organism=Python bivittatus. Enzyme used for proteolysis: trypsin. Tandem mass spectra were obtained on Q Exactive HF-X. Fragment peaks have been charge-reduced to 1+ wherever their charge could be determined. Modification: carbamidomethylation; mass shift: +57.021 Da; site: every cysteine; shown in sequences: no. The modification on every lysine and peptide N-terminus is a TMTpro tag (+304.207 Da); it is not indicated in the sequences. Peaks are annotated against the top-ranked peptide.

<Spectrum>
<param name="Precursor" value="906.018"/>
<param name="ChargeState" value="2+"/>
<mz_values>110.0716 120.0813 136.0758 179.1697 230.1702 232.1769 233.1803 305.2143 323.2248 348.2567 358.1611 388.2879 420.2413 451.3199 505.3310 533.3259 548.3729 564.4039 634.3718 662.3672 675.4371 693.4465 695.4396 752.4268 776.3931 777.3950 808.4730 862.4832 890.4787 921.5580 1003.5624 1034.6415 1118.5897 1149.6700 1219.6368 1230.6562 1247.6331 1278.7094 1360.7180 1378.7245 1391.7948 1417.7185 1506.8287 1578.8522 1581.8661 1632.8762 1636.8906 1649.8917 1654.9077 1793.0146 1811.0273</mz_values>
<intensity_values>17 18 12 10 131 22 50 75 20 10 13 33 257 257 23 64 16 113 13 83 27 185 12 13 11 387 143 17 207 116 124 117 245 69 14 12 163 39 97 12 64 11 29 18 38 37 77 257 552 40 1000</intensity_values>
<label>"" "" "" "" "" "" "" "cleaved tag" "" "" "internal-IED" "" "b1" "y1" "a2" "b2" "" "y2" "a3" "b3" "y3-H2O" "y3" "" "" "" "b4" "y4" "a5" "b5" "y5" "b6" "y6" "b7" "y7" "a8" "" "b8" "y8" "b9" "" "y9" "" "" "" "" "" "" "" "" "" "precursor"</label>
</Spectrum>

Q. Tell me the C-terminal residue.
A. K, lysine.

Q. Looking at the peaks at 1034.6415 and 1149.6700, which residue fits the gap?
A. The spacing comes out at 115.0285. That corresponds to aspartate (D), residue mass 115.0269.

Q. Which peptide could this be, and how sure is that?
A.
* DIEDIIDELK: 0.99

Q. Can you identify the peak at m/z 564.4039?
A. m/z 564.4039 is labelled y2, which refers to the last 2 residues (LK), charge 1+.

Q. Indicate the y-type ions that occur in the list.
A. y1, y2, y3, y4, y5, y6, y7, y8 and y9.

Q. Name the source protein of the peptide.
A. NADH dehydrogenase [ubiquinone] flavoprotein 2, mitochondrial (LOC103054467, A0A9F2RDD1), residues 62 to 71.

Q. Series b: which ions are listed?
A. b1, b2, b3, b4, b5, b6, b7, b8 and b9.